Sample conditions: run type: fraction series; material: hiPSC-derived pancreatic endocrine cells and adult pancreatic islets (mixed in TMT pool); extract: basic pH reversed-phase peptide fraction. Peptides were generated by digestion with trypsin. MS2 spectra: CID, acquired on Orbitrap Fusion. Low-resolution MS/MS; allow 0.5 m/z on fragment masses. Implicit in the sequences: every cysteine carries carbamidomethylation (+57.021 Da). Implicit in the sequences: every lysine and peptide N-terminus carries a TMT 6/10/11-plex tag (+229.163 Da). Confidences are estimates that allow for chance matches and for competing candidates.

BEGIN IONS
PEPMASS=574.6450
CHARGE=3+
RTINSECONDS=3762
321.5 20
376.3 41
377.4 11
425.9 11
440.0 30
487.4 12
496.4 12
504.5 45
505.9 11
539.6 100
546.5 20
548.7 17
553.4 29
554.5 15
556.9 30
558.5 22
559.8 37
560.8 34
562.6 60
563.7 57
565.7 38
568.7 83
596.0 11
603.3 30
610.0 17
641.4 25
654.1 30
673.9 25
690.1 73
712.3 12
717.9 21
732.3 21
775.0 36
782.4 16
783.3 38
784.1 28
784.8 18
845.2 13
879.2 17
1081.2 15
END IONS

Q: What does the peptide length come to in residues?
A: Its length is 10 residues.

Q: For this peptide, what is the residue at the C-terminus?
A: The residue is lysine (K).

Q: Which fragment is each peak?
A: prec-H2O+++ = 568.7; y2+ = 504.5; y1+ = 376.3; y3+ = 641.4; b9++ = 673.9; y3++ = 321.5; b8++ = 610.0; y4+ = 712.3; y2-NH3+ = 487.4; y1+ isotope = 377.4; b6++ = 505.9

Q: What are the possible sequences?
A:
1. YNFPQMAHQK - 99%